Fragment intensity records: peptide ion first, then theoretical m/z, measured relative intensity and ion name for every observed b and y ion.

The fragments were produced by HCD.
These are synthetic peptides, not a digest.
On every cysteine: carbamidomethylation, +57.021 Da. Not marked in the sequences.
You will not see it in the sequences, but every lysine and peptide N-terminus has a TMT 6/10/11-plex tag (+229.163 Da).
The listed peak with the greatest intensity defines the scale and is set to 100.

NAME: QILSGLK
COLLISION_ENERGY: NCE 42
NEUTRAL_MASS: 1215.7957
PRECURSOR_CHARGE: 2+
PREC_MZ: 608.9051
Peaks
358.229,100 = b(1)|376.276,39 = y(1)|471.313,40 = b(2)
489.360,8 = y(2)|546.381,17 = y(3)|584.397,18 = b(3)
633.413,25 = y(4)|671.429,8 = b(4)|728.450,9 = b(5)
746.497,15 = y(5)|841.534,4 = b(6)|859.581,11 = y(6)
END

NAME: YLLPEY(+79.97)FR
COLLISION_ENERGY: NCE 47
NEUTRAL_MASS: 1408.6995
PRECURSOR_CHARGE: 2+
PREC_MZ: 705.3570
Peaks
175.119,54 = y(1)|322.187,12 = y(2)|393.234,100 = b(1)
506.318,70 = b(2)|509.244,2 = y(7)²⁺|565.217,15 = y(3)
619.402,36 = b(3)|791.312,24 = y(5)|845.497,6 = b(5)
904.396,5 = y(6)|1017.481,4 = y(7)
END

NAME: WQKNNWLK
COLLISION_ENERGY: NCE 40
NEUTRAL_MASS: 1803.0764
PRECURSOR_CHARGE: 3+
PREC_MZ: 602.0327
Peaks
376.276,100 = y(1)|416.250,28 = b(1)|451.287,9 = b(3)²⁺
489.360,50 = y(2)|508.308,12 = b(4)²⁺|544.308,21 = b(2)
565.330,44 = b(5)²⁺|630.895,7 = y(6)²⁺|658.369,24 = b(6)²⁺
675.439,24 = y(3)|694.924,19 = y(7)²⁺|714.911,9 = b(7)²⁺
789.482,15 = y(4)|903.525,17 = y(5)|1015.609,4 = b(4)
1129.652,8 = b(5)|1428.815,3 = b(7)
END

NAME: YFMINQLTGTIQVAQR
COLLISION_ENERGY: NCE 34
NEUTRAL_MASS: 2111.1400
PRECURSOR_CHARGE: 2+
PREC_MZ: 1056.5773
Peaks
175.119,56 = y(1)|303.178,16 = y(2)|374.215,26 = y(3)
393.234,89 = b(1)|540.302,75 = b(2)|601.342,19 = y(5)
671.342,100 = b(3)|784.427,52 = b(4)|872.495,30 = y(8)
898.469,38 = b(5)|973.543,50 = y(9)|1026.528,40 = b(6)
1086.627,20 = y(10)|1139.612,25 = b(7)|1214.685,15 = y(11)
1328.728,47 = y(12)|1441.812,16 = y(13)
END

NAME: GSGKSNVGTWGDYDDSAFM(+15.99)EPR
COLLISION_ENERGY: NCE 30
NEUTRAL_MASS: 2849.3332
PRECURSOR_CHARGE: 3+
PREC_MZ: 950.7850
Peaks
175.119,10 = y(1)|272.172,65 = y(2)|394.755,3 = b(4)²⁺
401.214,5 = y(3)|438.271,3 = b(5)²⁺|495.293,20 = b(6)²⁺
544.827,30 = b(7)²⁺|573.338,18 = b(8)²⁺|623.861,55 = b(9)²⁺
716.901,32 = b(10)²⁺|745.412,15 = b(11)²⁺|766.355,7 = y(6)
802.925,100 = b(12)²⁺|853.387,31 = y(7)|884.457,10 = b(13)²⁺
941.970,64 = b(14)²⁺|968.414,19 = y(8)|989.578,5 = b(6)
999.484,72 = b(15)²⁺|1043.000,9 = b(16)²⁺|1078.518,17 = b(17)²⁺
1083.441,10 = y(9)|1145.668,5 = b(8)|1152.053,13 = b(18)²⁺
1225.570,5 = b(19)²⁺|1290.092,26 = b(20)²⁺|1338.618,10 = b(21)²⁺
1418.553,16 = y(12)|1604.632,8 = y(13)
END

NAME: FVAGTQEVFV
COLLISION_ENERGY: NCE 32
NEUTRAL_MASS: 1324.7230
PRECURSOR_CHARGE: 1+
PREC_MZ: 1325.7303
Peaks
377.239,100 = b(1)|476.307,95 = b(2)|547.344,81 = b(3)
604.366,46 = b(4)|705.413,40 = b(5)|833.472,33 = b(6)
962.514,95 = b(7)|1061.583,36 = b(8)|1208.651,9 = b(9)
END

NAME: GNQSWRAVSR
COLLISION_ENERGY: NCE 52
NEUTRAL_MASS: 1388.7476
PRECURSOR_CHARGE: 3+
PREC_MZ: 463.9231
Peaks
175.119,100 = y(1)|262.151,30 = y(2)|287.192,60 = b(1)
294.682,2 = y(5)²⁺|361.219,18 = y(3)|387.722,2 = y(6)²⁺
401.235,74 = b(2)|432.257,53 = y(4)|479.756,8 = b(6)²⁺
495.267,1 = y(8)²⁺|529.293,34 = b(3)|616.325,14 = b(4)
802.405,5 = b(5)
END

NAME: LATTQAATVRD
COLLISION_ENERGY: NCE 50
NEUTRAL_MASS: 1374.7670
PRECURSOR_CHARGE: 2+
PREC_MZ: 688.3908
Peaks
134.045,2 = y(1)|290.146,16 = y(2)|343.254,100 = b(1)
389.214,12 = y(3)|414.291,72 = b(2)|490.262,7 = y(4)
515.339,56 = b(3)|561.299,8 = y(5)|616.387,36 = b(4)
632.336,5 = y(6)|744.445,36 = b(5)|760.395,3 = y(7)
815.482,18 = b(6)|861.442,4 = y(8)|886.520,7 = b(7)
962.490,1 = y(9)|1033.527,4 = y(10)|1086.636,2 = b(9)
END

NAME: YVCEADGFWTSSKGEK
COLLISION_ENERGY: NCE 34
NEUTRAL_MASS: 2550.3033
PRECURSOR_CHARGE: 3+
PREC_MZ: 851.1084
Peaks
376.276,77 = y(1)|393.234,84 = b(1)|460.302,11 = y(4)²⁺
492.302,45 = b(2)|503.818,16 = y(5)²⁺|505.318,10 = y(2)
547.335,29 = y(6)²⁺|562.340,39 = y(3)|597.858,29 = y(7)²⁺
652.333,15 = b(3)|690.898,30 = y(8)²⁺|764.432,7 = y(9)²⁺
781.375,25 = b(4)|792.943,100 = y(10)²⁺|850.456,17 = y(11)²⁺
885.975,19 = y(12)²⁺|919.598,6 = y(4)|950.496,8 = y(13)²⁺
967.439,61 = b(6)|995.493,8 = b(13)²⁺|1006.630,8 = y(5)
1024.003,3 = b(14)²⁺|1024.461,18 = b(7)|1030.512,22 = y(14)²⁺
1080.046,23 = y(15)²⁺|1088.525,6 = b(15)²⁺|1093.662,17 = y(6)
1171.529,20 = b(8)|1194.709,12 = y(7)|1357.608,3 = b(9)
1380.789,5 = y(8)
END